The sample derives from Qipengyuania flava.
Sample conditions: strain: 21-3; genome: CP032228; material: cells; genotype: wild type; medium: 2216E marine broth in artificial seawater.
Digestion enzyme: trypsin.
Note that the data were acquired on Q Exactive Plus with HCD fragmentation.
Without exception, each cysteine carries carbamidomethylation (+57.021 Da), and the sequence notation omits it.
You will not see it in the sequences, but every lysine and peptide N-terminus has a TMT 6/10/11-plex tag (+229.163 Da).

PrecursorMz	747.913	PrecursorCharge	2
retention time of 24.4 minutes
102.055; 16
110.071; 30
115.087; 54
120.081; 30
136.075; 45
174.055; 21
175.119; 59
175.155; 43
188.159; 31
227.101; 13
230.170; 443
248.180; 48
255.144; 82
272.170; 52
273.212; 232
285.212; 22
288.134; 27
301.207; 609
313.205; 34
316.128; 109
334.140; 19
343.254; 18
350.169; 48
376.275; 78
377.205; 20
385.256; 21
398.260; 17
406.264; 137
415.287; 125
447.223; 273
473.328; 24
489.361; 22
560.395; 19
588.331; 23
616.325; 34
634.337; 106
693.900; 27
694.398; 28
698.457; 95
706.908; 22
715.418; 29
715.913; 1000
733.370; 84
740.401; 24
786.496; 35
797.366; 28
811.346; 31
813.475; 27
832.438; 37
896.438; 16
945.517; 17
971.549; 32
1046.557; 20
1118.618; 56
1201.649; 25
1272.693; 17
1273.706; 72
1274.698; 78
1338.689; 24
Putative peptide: M[+15.9949]FGTDVITLPR
Match confidence: 90%
Molecular formula: C64[13C]4H112N15[15N]O19S; Protein match: Cell division ATP-binding protein FtsE (ftsE, A0A3T1CFP3); Order not fixed by the main ion series: G3-T4, I7-T8
Fragment ions:
| m/z | ion |
|---|---|
| 715.913 | p-CH4SO²⁺ |
| 230.170 | intact tag |
| 698.457 | y(6) |
| 733.370 | b(5)-CH4SO |
| 255.144 | y(2)-NH3 |
| 175.119 | y(1) |
| 1118.618 | y(10) |
| 272.170 | y(2) |
| 832.438 | b(6)-CH4SO |
| 971.549 | y(9) |
| 120.081 | F immonium |
| 797.366 | b(5) |
| 813.475 | y(7) |
| 385.256 | y(3) |
| 377.205 | b(1) |
| 945.517 | b(7)-CH4SO |
| 896.438 | b(6) |